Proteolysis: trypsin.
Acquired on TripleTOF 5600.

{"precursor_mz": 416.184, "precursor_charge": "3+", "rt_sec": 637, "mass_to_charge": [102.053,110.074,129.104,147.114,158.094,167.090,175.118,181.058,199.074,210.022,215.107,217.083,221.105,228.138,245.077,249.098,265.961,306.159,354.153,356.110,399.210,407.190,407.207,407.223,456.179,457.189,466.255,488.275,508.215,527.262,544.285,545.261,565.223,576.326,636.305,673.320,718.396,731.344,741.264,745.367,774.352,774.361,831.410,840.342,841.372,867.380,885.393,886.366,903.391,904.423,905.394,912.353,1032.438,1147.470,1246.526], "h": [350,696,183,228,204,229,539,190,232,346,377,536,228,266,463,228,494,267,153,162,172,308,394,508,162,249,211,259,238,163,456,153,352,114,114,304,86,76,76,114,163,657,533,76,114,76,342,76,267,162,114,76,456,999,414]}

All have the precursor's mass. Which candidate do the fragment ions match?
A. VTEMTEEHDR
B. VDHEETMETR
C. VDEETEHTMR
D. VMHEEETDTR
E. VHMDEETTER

C, which is VDEETEHTMR. In terms of matched b and y ions, the counts are 2 for A, 4 for B, 10 for C, 2 for D and 2 for E.

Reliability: 99%
What each peak is: immonium E 102.053, immonium H 110.074, y1-NH3+ 158.094, y1+ 175.118, b2+ 215.107, y2+ 306.159, y3+ 407.207, y8-NH3++ 508.215, y9-H2O++ 565.223, y5+ 673.320, y6+ 774.352, b7+ 840.342, y7-H2O+ 885.393, y7-NH3+ 886.366, y7+ 903.391, y8+ 1032.438, y9+ 1147.470, parent+ 1246.526